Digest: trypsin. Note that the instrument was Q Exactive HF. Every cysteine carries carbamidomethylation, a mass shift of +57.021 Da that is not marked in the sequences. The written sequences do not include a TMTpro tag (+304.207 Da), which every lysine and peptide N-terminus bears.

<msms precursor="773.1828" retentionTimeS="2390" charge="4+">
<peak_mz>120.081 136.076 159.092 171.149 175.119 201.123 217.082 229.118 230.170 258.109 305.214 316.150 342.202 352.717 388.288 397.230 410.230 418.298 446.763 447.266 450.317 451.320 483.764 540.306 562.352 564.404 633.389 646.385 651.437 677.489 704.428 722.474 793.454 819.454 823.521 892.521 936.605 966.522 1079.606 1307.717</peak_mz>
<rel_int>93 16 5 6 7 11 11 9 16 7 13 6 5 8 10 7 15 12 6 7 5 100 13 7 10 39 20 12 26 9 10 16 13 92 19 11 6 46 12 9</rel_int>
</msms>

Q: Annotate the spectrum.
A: {"451.320": "y1 +K", "564.404": "y2 +I", "651.437": "y3 +S", "722.474": "y4 +A", "823.521": "y5 +T", "936.605": "y6 +L", "418.298": "b1 +L", "562.352": "b3 +GS", "633.389": "b4 +A", "704.428": "b5 +A", "819.454": "b6 +D", "966.522": "b7 +F", "1079.606": "b8 +L", "1307.717": "b10 +LD", "201.123": "int. IS", "217.082": "int. SE", "229.118": "int. LD", "258.109": "int. AAD", "316.150": "int. DIS", "342.202": "int. LLD", "120.081": "imm. F", "305.214": "whole tag"}

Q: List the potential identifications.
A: {"LGSAADFLLDISETDLSTLTASIK": 0.99}

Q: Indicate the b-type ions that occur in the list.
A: b1, b3, b4, b5, b6, b7, b8 and b10.

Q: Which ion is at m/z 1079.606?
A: That's b8 at m/z 1079.606, in other words the first 8 residues (LGSAADFL), charge 1+.

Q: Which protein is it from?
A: Filamin-B (Flnb, Q80X90), residues 1920 to 1943.